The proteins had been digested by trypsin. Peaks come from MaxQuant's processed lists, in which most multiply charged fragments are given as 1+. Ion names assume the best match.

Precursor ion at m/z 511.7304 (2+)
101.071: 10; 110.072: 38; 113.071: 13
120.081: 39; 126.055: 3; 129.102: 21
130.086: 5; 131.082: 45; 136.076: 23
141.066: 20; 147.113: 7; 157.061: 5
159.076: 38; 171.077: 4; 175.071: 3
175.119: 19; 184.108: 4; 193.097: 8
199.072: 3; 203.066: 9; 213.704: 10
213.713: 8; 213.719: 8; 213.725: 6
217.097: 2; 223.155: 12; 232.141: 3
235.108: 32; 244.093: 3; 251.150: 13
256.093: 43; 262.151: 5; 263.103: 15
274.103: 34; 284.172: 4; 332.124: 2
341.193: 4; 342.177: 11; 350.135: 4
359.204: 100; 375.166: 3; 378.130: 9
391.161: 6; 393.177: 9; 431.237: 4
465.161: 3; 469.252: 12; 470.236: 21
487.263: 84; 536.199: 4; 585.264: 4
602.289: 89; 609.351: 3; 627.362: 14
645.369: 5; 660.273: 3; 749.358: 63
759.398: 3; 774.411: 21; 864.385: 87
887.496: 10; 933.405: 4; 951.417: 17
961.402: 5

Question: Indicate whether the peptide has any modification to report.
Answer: Modifications to report: none.

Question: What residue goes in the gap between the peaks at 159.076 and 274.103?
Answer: The distance between the peaks is 115.027, which fits the residue mass of aspartate (D), 115.027.

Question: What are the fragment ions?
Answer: {"y1": 175.119, "y2": 262.151, "y3": 359.204, "y4": 487.263, "y5": 602.289, "y6": 749.358, "y7": 864.385, "y8": 951.417, "b2": 159.076, "b3": 274.103, "b5": 536.199, "y3-H2O": 341.193, "y3-NH3": 342.177, "y4-H2O": 469.252, "y4-NH3": 470.236, "y5-NH3": 585.264, "y8-H2O": 933.405, "b2-H2O": 141.066, "b3-H2O": 256.093, "a2": 131.082, "internal-SD-CO": 175.071, "internal-SD": 203.066, "internal-DF-CO": 235.108, "internal-DQ": 244.093, "internal-DF": 263.103, "internal-SDF-H2O": 332.124, "internal-SDF": 350.135, "internal-DFD": 378.130, "internal-FDQ": 391.161, "internal-SDFD": 465.161, "Q immonium": 101.071, "F immonium": 120.081}

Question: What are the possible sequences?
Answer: ASDFDQPSR (99%)

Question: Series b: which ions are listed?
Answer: b2, b3 and b5.

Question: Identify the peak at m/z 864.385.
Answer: The peak at m/z 864.385 comes from y7, that is, the last 7 residues (DFDQPSR), charge 1+.

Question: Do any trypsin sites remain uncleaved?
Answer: None present.

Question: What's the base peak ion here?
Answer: The identity of the m/z 359.204 peak is y3: the last 3 residues (PSR), charge 1+.